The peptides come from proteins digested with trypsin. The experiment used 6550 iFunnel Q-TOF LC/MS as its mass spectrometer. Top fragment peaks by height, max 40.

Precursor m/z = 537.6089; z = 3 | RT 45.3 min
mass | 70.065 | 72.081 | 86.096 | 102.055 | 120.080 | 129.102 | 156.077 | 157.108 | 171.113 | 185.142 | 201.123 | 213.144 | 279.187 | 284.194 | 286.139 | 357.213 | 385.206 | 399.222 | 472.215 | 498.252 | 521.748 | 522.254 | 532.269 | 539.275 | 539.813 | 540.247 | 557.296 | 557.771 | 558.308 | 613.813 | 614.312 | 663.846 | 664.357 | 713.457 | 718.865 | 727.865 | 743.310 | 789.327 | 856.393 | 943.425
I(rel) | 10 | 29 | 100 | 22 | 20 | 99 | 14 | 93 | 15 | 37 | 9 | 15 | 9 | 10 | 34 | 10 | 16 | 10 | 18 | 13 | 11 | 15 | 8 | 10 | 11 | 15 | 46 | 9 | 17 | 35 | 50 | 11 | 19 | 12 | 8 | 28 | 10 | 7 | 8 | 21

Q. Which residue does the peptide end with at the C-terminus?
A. Histidine (H)

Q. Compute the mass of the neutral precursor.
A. Multiplying (m/z − 1.00728) by 3 gives a neutral mass of 1609.805 Da.

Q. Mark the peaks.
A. 156.077 = y(1) +H | 743.310 = y(6) | 856.393 = y(7) +I | 943.425 = y(8) +S | 472.215 = y(8)++ | 521.748 = y(9)++ +V | 613.813 = y(11)++ +IA | 727.865 = y(13)++ +EV | 286.139 = b(3) +GVE | 385.206 = b(4) +V | 718.865 = y(13)-H2O++ | 129.102 = a(2) | 357.213 = a(4) | 171.113 = internal AV | 201.123 = internal SI | 284.194 = internal VIA | 72.081 = Imm-V | 86.096 = Imm-L/I | 102.055 = Imm-E | 120.080 = Imm-F | 614.312 = y(11)++ M+1

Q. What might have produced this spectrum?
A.
1. GVEVIAVSIDSHFTH: 99%

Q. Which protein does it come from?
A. Thioredoxin peroxidase (tsaA, G4T0M0), residues 69 to 83.